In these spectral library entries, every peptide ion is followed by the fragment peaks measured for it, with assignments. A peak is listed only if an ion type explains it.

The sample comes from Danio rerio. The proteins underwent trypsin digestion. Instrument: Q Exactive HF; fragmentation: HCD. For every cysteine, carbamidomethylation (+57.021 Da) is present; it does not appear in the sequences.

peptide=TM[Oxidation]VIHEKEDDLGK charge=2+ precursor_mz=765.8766
110.071(4) immonium H
129.103(15) y1-H2O
130.086(6) y1-NH3
147.113(9) y1
185.092(7) b2-CH4SO
186.124(5) y2-H2O
204.135(25) y2
249.091(26) b2
284.162(13) b3-CH4SO
317.218(27) y3
348.158(28) b3
432.247(13) y4
461.243(7) b4
535.759(9) y9 2+
547.272(4) y5
592.306(9) y10 2+
598.300(7) b5
641.844(9) y11 2+
655.319(4) b11-H2O 2+
663.346(6) b6-CH4SO
676.318(7) y6
727.342(7) b6
733.879(100) p-CH4SO 2+
756.874(15) p-H2O 2+
757.366(4) p-NH3 2+
804.417(10) y7
933.463(15) y8
1035.513(5) b9-CH4SO
1070.516(37) y9
1099.501(6) b9
1150.539(10) b10-CH4SO
1183.599(16) y10
1214.535(11) b10
1282.660(11) y11
1327.632(5) b11
How sure: 0.99

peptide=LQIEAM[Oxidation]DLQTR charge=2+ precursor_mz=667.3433
175.119(16) y1
214.156(11) a2
224.140(4) b2-H2O
225.125(19) b2-NH3
242.151(100) b2
243.134(9) int(IE)
276.165(7) y2
355.234(9) b3
404.230(5) y3
517.310(14) y4
601.796(7) y10-H2O 2+
632.336(10) y5
715.376(6) y6-CH4SO
779.386(13) y6
786.407(14) y7-CH4SO
850.414(29) y7
915.453(25) y8-CH4SO
979.457(46) y8
1028.540(48) y9-CH4SO
1092.540(60) y9
How sure: 0.99

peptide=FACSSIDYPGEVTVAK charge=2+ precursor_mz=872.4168
120.081(74) immonium F
129.103(40) y1-H2O
133.044(68) immonium C(cam)
136.076(32) immonium Y
147.113(33) y1
191.118(17) a2
218.151(17) y2
219.114(25) b2
379.143(32) b3
418.262(21) y4
800.457(100) y8
963.515(50) y9
1078.548(75) y10
1278.660(33) y12
1365.678(35) y13
How sure: 0.99